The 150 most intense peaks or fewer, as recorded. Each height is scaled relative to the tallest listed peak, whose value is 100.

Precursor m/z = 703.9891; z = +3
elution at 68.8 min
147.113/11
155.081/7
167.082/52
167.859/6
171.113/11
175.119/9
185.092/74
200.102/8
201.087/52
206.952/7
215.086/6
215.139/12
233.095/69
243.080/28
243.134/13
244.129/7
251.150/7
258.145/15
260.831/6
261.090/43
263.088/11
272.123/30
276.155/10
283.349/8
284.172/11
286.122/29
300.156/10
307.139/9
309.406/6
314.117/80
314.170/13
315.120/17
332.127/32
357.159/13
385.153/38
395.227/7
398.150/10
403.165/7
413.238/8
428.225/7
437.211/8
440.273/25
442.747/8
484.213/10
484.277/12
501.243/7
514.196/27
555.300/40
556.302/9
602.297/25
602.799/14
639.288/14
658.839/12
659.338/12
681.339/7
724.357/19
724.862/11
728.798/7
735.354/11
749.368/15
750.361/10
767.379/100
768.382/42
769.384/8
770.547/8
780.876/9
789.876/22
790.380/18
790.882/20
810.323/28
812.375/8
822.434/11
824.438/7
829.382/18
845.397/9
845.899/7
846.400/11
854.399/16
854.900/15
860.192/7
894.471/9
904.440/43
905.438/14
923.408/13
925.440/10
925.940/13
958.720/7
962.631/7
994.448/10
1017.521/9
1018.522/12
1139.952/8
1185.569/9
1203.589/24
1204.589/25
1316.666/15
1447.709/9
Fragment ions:
* 767.379 = y6+
* 314.117 = b3-H2O+
* 233.095 = a2+
* 201.087 = int(AE)
* 261.090 = b2+
* 904.440 = y7+
* 768.382 = y6+ iso1
* 555.300 = y4+
* 385.153 = b4-H2O+
* 332.127 = b3+
* 272.123 = int(AAE)
* 243.080 = b2-H2O+
* 514.196 = b5-H2O+
* 1204.589 = y10+ iso1
* 602.297 = y10++
* 440.273 = y3+
* 1203.589 = y10+
* 789.876 = y13++
* 790.882 = y13++ iso2
* 724.357 = y12++
* 790.380 = y13++ iso1
* 315.120 = b3-H2O+ iso1
* 854.399 = y14++
* 749.368 = y6-H2O+
* 1316.666 = y11+
* 854.900 = y14++ iso1
* 602.799 = y10++ iso1
* 905.438 = y7+ iso1
* 925.940 = y16++ iso1
* 243.134 = int(EL)
* 215.139 = int(EL-CO)
* 659.338 = y11++ iso1
* 658.839 = y11++
* 171.113 = int(IG)
* 846.400 = y14-H2O++ iso2
* 724.862 = y12++ iso1
* 263.088 = int(MM)
* 147.113 = y1+
* 284.172 = y2+
* 484.213 = int(PDDR)
* 750.361 = y6-NH3+
* 300.156 = int(IGE)
* 925.440 = y16++
* 1447.709 = y12+
* 1185.569 = y10-H2O+
* 1017.521 = y8+
* 556.302 = y4+ iso1
* 780.876 = y13-H2O++
* 845.397 = y14-H2O++
* 413.238 = int(IGEL)
* 769.384 = y6+ iso2
* 437.211 = int(GELH)
* 251.150 = int(LH)
* 845.899 = y14-H2O++ iso1
* 403.165 = b4+
ID: EMAAEMMIGELHPDDRHK [almost certain]
Mods: none; Formula: C87H140N26O29S3; Precursor error: +0.6 ppm; Share of listed intensity explained: 69%; Bond coverage: 14 of 17; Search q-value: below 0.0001; Source protein: Cytochrome b5 (cyb5a, A0A8C4NQ54); Protein's organism: Dicentrarchus labrax; Measured neutral mass: 2108.945 Da; Order not shown by the fragments: E1-M2, G9-E10, P13-D14

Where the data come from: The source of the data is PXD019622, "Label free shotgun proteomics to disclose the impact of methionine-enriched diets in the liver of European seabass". The sample was taken from Dicentrarchus labrax. Peptides were produced with trypsin as the protease. The instrument used was Q Exactive.